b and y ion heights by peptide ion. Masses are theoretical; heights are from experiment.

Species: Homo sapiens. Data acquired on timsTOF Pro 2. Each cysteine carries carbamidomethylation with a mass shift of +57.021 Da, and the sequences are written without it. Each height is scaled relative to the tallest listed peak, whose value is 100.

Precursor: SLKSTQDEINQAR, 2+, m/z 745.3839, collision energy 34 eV
416.2504 : 91.6 b4 | 488.2576 : 71.8 y4 | 517.2980 : 78.9 b5 | 601.3416 : 35.2 y5 | 645.3566 : 43.7 b6 |
730.3842 : 87.3 y6 | 760.3835 : 46.5 b7 | 845.4112 : 83.1 y7 | 889.4261 : 98.6 b8 | 973.4697 : 69.0 y8 |
1002.5102 : 76.1 b9 | 1074.5175 : 71.8 y9 | 1161.5494 : 100.0 y10

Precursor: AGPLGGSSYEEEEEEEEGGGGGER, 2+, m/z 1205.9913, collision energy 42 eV
418.2045 : 65.7 y4 | 475.2260 : 85.7 y5 | 627.3097 : 67.1 b8 | 718.3115 : 100.0 y8 | 1492.5670 : 62.8 y14

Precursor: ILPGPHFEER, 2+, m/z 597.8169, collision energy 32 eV
304.1616 : 38.4 y2 | 580.2725 : 49.7 y4 | 717.3315 : 20.5 y5 | 814.3842 : 49.7 y6 | 871.4057 : 32.4 y7 |
891.4723 : 27.8 b8 | 968.4584 : 100.0 y8 | 1081.5425 : 24.5 y9

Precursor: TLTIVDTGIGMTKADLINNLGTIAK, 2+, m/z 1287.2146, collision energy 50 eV
316.1867 : 100.0 b3 | 429.2708 : 91.3 b4 | 716.4301 : 62.5 y7 | 744.4138 : 53.8 b7 | 801.4352 : 70.0 b8 |
914.5193 : 55.0 b9 | 943.5571 : 75.0 y9 | 1102.5813 : 51.3 b11